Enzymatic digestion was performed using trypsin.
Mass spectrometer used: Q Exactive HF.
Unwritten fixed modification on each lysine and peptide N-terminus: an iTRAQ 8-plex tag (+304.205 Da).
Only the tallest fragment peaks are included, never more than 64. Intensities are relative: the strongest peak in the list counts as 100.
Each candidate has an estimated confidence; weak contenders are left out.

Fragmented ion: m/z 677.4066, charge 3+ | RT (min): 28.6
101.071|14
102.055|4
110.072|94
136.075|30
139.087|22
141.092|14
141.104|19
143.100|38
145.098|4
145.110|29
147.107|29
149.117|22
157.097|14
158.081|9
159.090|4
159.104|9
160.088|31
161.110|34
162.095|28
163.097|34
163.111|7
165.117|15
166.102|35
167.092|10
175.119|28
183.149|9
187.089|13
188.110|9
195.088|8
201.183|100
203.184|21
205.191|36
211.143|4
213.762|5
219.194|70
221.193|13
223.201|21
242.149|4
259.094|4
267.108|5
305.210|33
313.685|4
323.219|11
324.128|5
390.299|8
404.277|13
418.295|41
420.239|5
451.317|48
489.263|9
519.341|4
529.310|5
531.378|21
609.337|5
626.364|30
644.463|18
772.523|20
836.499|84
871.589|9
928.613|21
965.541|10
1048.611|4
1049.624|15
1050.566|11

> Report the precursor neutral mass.
Neutral mass: 2029.198 Da; formula: (m/z − 1.00728) × 3.

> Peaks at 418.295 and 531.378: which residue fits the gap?
The step is 113.083; leucine or isoleucine (L/I) has residue mass 113.084 and matches it.

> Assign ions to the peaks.
y1 +R 175.119 | y5 529.310 | y6 +P 626.364 | y6^2 313.685 | y8 +PL 836.499 | y9 +E 965.541 | b1 +L 418.295 | b2 +L 531.378 | b3 +I 644.463 | b4 +Q 772.523 | b5 +V 871.589 | b6 +G 928.613 | y6-NH3 609.337 | a1 390.299 | internal GHE 324.128 | Imm-Q 101.071 | Imm-E 102.055 | Imm-H 110.072 | cleaved tag 305.210

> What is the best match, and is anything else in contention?
* LLIQVGHEPLPPTVGR, 99%

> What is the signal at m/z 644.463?
Ion b3 is the peak at m/z 644.463: the first 3 residues (LLI), charge 1+.

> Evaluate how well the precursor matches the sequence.
Theoretical m/z = 677.4070, thus error = -0.6 ppm.

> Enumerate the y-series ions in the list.
y1, y5, y6, y8 and y9.

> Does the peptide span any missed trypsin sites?
None were missed.